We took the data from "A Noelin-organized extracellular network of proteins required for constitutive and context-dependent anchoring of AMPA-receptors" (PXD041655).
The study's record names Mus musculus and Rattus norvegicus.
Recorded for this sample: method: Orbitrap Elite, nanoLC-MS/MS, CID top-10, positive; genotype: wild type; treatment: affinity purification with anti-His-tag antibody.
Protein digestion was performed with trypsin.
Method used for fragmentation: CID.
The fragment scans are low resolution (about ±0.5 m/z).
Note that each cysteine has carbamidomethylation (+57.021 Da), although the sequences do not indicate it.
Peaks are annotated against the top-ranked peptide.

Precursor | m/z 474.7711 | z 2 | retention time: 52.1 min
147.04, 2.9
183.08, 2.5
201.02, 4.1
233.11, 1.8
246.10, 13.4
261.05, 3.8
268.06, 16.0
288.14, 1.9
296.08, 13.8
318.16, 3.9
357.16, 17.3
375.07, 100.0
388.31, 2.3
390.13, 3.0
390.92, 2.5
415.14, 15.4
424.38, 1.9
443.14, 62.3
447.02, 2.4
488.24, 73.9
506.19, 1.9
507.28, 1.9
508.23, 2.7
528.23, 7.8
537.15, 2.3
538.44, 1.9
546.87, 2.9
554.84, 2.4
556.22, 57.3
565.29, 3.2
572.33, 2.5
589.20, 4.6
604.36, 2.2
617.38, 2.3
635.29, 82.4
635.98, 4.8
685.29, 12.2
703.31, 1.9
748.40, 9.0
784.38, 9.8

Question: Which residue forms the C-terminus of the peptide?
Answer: K, lysine.

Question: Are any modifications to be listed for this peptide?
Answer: No, none to report.

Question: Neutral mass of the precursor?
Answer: 947.528 Da, where the mass equals 2 times (m/z − 1.00728).

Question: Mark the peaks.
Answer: 147.04 y1 +K | 246.10 y2 +V | 375.07 y3 +E | 488.24 y4 +L | 635.29 y5 +F | 318.16 y5^2 | 748.40 y6 +I | 201.02 b2 +EA | 703.31 b6 | 357.16 y3-18 | 617.38 y5-18 | 183.08 b2-18 | 296.08 b3-18 | 443.14 b4-18 | 556.22 b5-18 | 685.29 b6-18 | 784.38 b7-18

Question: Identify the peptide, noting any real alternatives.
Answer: EAIFLEVK
Conf.: 0.99